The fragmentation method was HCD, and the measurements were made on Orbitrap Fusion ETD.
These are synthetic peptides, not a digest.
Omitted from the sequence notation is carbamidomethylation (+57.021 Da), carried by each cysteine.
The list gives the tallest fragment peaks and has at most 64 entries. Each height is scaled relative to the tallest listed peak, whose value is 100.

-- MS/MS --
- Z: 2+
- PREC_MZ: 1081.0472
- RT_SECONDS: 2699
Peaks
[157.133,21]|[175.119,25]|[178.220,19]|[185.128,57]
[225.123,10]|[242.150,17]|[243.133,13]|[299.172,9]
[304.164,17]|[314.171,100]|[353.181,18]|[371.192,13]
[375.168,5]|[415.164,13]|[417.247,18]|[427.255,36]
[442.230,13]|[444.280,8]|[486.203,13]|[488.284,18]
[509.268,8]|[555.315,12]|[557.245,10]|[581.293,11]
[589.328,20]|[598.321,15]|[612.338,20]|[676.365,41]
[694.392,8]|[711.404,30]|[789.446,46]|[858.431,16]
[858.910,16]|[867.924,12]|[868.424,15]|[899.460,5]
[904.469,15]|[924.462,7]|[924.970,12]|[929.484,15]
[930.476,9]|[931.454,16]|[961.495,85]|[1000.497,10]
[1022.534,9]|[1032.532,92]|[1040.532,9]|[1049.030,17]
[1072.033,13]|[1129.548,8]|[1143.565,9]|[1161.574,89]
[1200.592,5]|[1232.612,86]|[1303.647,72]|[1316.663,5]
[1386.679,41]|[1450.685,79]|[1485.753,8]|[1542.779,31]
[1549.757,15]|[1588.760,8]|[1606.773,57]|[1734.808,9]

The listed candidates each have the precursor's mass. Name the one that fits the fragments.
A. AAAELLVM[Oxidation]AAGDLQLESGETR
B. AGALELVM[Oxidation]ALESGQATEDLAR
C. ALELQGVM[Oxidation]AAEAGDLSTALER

Option C. Per candidate, the matched b and y ions number 3 for A, 6 for B and 29 for C.

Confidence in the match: 99%
Identified fragments:
175.119,y1 +R
304.164,y2 +E
417.247,y3 +L
488.284,y4 +A
589.328,y5 +T
676.365,y6 +S
789.446,y7 +L
904.469,y8 +D
961.495,y9 +G
1032.532,y10 +A
1161.574,y11 +E
581.293,y11++
1232.612,y12 +A
1303.647,y13 +A
1450.685,y14 +M[Oxidation]
1549.757,y15 +V
1606.773,y16 +G
867.924,y17++ +Q
924.462,y18++ +L
185.128,b2 +AL
314.171,b3 +E
427.255,b4 +L
555.315,b5 +Q
612.338,b6 +G
711.404,b7 +V
858.431,b8 +M[Oxidation]
929.484,b9 +A
1129.548,b11 +AE
1200.592,b12 +A
1143.565,y11-H2O
1386.679,y14-CH4SO
1485.753,y15-CH4SO
1542.779,y16-CH4SO
1588.760,y16-H2O
858.910,y17-H2O++
157.133,a2
1049.030,precursor-CH4SO++
1072.033,precursor-H2O++
225.123,internal-LE-H2O
242.150,internal-LQ
243.133,internal-LE
299.172,internal-LQG
353.181,internal-ELQ-H2O
371.192,internal-ELQ
375.168,internal-GVM[Oxidation]A
868.424,y17++ isotope
924.970,y18++ isotope
930.476,b9 isotope